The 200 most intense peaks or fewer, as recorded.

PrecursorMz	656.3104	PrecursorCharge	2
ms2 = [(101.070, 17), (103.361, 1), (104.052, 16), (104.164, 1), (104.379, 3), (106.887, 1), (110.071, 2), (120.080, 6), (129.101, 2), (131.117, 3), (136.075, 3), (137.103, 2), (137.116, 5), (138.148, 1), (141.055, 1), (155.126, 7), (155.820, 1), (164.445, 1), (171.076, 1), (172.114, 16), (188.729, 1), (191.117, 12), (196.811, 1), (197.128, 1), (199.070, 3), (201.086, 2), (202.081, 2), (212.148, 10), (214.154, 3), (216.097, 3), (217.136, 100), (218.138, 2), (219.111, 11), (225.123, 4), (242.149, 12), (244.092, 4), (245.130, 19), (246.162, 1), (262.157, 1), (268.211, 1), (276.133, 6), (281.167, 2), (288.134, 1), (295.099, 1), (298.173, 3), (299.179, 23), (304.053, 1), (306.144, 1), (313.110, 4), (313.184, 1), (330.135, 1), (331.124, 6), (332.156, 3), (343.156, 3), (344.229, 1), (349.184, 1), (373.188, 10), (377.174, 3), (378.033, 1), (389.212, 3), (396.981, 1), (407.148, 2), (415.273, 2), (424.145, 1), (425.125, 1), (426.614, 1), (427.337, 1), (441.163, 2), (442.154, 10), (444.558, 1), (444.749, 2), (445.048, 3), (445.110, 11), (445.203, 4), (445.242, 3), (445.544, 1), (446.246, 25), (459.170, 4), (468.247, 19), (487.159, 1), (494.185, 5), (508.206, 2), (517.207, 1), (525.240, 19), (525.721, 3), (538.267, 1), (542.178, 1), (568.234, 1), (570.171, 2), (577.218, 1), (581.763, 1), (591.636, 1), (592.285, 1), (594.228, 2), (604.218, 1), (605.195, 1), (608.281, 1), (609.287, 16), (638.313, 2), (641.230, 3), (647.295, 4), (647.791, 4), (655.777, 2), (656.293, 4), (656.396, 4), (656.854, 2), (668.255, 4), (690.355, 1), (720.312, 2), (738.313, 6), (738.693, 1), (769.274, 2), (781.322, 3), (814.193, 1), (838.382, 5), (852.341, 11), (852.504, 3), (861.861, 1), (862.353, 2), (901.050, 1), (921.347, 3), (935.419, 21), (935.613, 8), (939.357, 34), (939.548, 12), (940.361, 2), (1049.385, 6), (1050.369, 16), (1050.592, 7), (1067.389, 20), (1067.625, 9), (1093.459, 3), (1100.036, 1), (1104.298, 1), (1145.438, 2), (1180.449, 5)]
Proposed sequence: MLQSNEYFSGK(+8.01) (prob. 99%)
PTMs: a heavy SILAC label on K11
Molecular formula: C51[13C]6H86N12[15N]2O19S
Monoisotopic mass: 1310.6056 Da
Precursor mass error: +0.5 ppm
Intensity explained: 39%
Bond coverage: 6 of 10
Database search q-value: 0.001
Organism: Escherichia coli
Observed mass: 1310.606 Da
Order not shown by the fragments: M1-L2, S4-Y7
Peak identities:
mz,ion
101.070,Imm-Q
104.052,Imm-M
120.080,Imm-F
136.075,Imm-Y
137.116,y1-18
155.126,y1
212.148,y2
217.136,a2
218.138,a2 13C
245.130,b2
281.167,y3-18
299.179,y3
313.110,internal SNE-18
330.135,internal QSN
331.124,internal SNE
373.188,b3
407.148,internal NEY
446.246,y4
494.185,internal SNEY
525.240,y9-18^2
592.285,y5-17
647.295,precursor-18^2
647.791,precursor-17^2

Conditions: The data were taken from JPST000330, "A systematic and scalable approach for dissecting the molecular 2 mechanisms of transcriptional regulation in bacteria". Sample source (organism): Escherichia coli. enzyme=trypsin. Spectra were recorded on LTQ Orbitrap Elite using HCD fragmentation.